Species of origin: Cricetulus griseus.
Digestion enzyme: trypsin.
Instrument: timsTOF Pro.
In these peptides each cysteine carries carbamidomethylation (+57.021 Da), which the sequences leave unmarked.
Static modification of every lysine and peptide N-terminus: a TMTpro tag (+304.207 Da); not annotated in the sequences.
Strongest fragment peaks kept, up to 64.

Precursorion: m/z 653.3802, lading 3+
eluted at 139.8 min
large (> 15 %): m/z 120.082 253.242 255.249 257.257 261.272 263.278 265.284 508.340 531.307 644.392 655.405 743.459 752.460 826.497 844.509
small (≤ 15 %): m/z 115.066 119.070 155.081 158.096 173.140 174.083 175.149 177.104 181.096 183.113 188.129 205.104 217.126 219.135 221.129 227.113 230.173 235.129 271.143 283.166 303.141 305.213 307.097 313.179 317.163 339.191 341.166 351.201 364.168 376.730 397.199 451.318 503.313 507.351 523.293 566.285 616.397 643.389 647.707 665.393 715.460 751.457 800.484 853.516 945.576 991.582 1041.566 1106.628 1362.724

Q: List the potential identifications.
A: PELVTFNTPFGK
Certainty: very high, 99%

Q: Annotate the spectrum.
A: b3 at 644.392, immonium F at 120.082, b2 at 531.307, y4 at 752.460, b4 at 743.459, y2 at 508.340, y3 at 655.405, b5 at 844.509, b5-H2O at 826.497, whole tag at 305.213, a3 at 616.397, a4 at 715.460, y1 at 451.318, b6 at 991.582, a2 at 503.313, y5 at 853.516, parent-NH3(3+) at 647.707, y4(2+) at 376.730

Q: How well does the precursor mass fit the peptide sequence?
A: Against the calculated m/z of 653.3796, the error is +0.9 ppm.

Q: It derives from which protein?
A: Pantetheinase (Vnn1, G3I740), residues 195 to 206.